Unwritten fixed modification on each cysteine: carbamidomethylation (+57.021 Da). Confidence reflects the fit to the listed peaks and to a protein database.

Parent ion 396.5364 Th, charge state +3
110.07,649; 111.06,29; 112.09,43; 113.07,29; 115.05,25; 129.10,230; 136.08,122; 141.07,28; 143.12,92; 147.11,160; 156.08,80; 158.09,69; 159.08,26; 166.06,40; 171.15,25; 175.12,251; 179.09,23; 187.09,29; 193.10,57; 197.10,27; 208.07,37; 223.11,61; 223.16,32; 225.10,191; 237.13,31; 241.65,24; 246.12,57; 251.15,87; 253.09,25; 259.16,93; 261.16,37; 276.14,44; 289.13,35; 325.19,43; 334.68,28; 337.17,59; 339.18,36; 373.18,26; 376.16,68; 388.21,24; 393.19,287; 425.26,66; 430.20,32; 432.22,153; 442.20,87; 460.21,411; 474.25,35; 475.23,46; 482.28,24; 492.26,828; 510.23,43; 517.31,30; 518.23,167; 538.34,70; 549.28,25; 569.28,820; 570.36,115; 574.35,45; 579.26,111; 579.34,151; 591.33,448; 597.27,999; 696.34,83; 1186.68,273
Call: RESSHVVSMR (99%)
Elemental formula: C47H82N18O16S
Explained intensity: 68%
Bonds covered: 6 of 9
Residues whose order the peaks leave open: R1-S3, S8-M9
Interpreted peaks: 175.12 y1; 393.19 y3; 492.26 y4; 591.33 y5; 373.18 b3; 460.21 b4; 597.27 b5; 696.34 b6; 158.09 y1-NH3; 289.13 y2-NH3; 376.16 y3-NH3; 474.25 y4-H2O; 475.23 y4-NH3; 442.20 b4-H2O; 579.26 b5-H2O; 432.22 a4; 569.28 a5; 197.10 internal-SH-CO; 225.10 internal-SH; 237.13 internal-HV; 110.07 immonium H; 112.09 immonium R-NH3

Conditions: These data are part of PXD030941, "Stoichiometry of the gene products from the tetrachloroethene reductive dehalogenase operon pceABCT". The proteins underwent trypsin digestion. Acquired on Orbitrap Exploris 480.